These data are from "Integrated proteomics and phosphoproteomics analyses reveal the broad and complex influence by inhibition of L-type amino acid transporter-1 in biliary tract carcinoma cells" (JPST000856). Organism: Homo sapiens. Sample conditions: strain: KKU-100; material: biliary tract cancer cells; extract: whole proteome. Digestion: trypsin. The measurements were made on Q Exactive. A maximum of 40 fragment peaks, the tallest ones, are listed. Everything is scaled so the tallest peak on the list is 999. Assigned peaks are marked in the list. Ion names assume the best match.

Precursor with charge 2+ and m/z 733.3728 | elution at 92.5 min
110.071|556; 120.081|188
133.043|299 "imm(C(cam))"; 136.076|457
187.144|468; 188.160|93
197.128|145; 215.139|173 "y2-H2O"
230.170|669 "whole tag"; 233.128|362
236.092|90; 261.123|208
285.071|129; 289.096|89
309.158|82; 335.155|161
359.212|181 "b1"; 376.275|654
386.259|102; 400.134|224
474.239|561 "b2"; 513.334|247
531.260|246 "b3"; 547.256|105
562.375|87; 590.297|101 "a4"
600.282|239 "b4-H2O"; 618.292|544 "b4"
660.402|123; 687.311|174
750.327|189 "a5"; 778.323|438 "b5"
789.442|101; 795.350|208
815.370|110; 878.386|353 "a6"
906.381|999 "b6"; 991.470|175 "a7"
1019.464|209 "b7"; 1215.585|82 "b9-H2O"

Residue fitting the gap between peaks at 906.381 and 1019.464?
That is a gap of 113.083, so it matches leucine or isoleucine (L/I) (residue mass 113.084).

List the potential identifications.
1. (tmt)-EN(deam)GSC(cam)QIITIT (confidence 99%)

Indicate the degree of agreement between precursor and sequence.
-1.5 ppm, based on a calculated m/z of 733.3739.

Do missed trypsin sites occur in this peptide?
None present.